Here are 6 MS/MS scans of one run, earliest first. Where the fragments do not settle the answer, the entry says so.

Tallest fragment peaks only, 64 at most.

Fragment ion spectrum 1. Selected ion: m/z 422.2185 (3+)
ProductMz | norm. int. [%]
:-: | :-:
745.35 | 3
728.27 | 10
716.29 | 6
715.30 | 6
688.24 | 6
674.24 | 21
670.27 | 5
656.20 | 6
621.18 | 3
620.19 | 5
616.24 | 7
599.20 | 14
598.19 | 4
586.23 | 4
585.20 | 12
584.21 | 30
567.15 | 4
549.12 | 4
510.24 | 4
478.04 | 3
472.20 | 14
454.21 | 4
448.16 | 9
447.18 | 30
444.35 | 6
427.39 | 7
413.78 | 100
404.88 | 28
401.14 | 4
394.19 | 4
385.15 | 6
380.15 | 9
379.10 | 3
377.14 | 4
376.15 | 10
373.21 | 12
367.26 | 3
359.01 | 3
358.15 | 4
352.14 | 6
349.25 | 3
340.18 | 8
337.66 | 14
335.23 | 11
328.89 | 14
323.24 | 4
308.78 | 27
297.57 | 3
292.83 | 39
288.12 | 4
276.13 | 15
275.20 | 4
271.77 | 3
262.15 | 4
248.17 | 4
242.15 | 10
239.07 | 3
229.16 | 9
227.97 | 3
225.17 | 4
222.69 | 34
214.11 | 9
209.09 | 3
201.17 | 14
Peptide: unknown

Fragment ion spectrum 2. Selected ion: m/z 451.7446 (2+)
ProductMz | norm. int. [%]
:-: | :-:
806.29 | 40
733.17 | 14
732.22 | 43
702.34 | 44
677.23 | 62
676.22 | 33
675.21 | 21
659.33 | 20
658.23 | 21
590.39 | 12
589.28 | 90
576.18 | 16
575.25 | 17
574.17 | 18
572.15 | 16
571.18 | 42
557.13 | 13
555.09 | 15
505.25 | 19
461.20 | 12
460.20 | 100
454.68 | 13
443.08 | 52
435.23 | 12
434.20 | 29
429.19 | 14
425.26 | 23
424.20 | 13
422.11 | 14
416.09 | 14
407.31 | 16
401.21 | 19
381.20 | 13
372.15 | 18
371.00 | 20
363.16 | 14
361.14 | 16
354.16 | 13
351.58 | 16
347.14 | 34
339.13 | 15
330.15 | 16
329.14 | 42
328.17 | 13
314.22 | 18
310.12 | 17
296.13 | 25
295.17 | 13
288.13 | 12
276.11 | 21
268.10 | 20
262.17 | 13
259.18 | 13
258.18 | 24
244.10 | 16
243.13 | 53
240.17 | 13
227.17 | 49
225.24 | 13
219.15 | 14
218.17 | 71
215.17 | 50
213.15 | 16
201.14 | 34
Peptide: EALELEAK
Conf.: more likely than not
Interpreted peaks: 460.20 = y4+, 589.28 = y5+, 218.17 = y2+, 702.34 = y6+, 347.14 = y3+, 201.14 = b2+, 296.13 = b3-H2O+, 314.22 = b3+, 295.17 = y5++, 590.39 = y5+ isotope, 461.20 = y4+ isotope

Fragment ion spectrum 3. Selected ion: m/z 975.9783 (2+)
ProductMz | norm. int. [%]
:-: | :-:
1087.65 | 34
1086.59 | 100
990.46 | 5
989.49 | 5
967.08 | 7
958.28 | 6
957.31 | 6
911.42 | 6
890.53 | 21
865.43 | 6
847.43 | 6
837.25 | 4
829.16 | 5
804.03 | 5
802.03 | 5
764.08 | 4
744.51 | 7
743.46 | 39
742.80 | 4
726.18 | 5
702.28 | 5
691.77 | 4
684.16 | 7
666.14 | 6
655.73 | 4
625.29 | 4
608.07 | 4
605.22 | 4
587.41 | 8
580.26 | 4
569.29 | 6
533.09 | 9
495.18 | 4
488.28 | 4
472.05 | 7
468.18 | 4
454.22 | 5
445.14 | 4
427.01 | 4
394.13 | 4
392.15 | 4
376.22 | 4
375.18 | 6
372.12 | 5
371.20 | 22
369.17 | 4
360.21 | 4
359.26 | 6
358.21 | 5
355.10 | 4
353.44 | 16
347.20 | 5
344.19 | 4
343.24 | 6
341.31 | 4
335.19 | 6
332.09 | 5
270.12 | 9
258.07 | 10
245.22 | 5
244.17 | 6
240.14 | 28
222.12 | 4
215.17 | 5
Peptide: EEVMSVEGSLSTIVDMPK
Conf.: about even
Interpreted peaks: 890.53 = y8+, 375.18 = y3+, 244.17 = y2+, 702.28 = y6+

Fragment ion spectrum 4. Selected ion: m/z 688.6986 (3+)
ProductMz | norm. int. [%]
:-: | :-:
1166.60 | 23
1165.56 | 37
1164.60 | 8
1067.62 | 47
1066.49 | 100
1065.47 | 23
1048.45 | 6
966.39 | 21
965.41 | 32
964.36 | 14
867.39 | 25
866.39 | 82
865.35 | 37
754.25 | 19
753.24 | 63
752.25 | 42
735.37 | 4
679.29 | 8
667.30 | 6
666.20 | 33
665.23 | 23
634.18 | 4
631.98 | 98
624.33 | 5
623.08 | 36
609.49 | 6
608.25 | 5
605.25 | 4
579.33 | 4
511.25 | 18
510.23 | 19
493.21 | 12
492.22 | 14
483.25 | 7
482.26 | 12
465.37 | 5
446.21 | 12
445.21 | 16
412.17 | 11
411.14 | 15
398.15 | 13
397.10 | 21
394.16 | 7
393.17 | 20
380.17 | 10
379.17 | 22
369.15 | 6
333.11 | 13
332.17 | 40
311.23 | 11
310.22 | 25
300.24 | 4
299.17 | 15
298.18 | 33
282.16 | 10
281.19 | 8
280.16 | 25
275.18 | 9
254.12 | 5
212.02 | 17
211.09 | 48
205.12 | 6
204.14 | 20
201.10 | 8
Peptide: SNNIYGLTTHETIKLMTK
Conf.: about even
Interpreted peaks: 298.18 = b3-H2O+, 666.20 = b12++, 379.17 = y3+, 411.14 = b4-H2O+, 492.22 = y4+, 964.36 = b9+

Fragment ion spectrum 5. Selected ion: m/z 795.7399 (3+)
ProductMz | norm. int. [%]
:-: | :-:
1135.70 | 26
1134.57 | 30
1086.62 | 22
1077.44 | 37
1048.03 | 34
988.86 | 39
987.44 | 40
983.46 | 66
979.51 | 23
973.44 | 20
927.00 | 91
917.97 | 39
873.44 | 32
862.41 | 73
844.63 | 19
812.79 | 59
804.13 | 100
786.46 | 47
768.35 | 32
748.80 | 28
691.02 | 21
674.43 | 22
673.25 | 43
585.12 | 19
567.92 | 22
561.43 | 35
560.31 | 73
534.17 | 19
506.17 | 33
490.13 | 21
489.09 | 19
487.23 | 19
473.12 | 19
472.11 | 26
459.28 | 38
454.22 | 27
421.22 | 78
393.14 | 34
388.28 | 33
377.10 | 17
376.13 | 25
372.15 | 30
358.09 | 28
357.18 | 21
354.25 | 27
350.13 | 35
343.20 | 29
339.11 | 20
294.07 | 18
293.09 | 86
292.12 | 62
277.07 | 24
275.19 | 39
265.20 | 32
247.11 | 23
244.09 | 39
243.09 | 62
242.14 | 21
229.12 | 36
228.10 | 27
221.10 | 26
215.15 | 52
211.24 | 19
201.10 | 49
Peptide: NEKYQVPEFDSSTIKNISSAK
Conf.: less likely
Interpreted peaks: 862.41 = y16++, 812.79 = y15++, 372.15 = b3+, 354.25 = b3-H2O+, 487.23 = y5-H2O+

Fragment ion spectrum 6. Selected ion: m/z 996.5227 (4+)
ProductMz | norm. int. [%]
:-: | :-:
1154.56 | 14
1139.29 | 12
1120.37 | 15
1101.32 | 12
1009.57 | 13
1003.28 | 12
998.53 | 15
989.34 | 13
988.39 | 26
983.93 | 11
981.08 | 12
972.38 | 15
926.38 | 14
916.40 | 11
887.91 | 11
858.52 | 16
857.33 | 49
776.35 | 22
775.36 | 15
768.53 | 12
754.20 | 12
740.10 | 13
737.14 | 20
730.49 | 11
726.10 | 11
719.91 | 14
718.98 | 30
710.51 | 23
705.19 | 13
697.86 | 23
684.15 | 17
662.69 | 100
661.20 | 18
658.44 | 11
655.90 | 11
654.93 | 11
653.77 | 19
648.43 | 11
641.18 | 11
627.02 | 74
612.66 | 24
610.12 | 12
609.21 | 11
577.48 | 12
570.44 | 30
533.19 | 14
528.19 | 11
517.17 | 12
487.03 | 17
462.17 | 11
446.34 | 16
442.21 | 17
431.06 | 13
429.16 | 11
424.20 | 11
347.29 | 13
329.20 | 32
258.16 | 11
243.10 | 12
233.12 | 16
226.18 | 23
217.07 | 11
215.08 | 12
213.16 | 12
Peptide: no reliable match

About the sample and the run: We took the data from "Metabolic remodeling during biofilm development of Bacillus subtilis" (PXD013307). The material is from Bacillus subtilis subsp. subtilis NCIB 3610 = ATCC 6051 = DSM 10. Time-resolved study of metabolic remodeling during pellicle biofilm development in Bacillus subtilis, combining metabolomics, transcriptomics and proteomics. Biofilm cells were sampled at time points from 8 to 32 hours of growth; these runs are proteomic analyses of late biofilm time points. Recorded for this sample: strain: NCIB 3610; material: pellicle biofilm cells; time: 28 h. Digestion was done with trypsin. The spectra were recorded with HCD fragmentation. Expect fragment mass errors of up to 0.5 m/z.